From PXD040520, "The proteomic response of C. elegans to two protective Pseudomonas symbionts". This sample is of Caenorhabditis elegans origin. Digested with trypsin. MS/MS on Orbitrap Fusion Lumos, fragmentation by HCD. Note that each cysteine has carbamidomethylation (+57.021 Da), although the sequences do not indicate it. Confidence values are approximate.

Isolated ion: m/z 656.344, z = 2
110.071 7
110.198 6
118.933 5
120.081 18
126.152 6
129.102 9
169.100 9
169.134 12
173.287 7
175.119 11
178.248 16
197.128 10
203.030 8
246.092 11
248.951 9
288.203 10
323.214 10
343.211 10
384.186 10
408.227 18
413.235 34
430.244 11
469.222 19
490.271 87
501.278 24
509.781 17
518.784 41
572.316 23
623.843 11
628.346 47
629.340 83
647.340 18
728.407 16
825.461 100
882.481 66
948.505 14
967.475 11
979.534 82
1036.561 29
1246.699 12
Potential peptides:
* AGFGPGPVGAASAPR | secure, 99%
Elemental formula: C58H90N18O17
Calculated monoisotopic mass: 1310.6731 Da
Share of listed intensity explained: 77%
Cleavages seen: 11 of 14
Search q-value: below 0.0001
Taxon: Caenorhabditis elegans
Observed mass: 1310.673 Da
Order not shown by the fragments: A1-F3, A13-P14
Peak identities:
* 175.12 = y1
* 343.21 = y3
* 430.24 = y4
* 501.28 = y5
* 572.32 = y6
* 629.34 = y7
* 728.41 = y8
* 825.46 = y9
* 413.24 = y9++
* 882.48 = y10
* 979.53 = y11
* 490.27 = y11++
* 1036.56 = y12
* 518.78 = y12++
* 509.78 = y12-H2O++
* 469.22 = b6-H2O
* 647.34 = precursor-H2O++
* 169.13 = PV-CO internal
* 197.13 = PV internal
* 408.23 = PGPVG internal
* 120.08 = Imm-F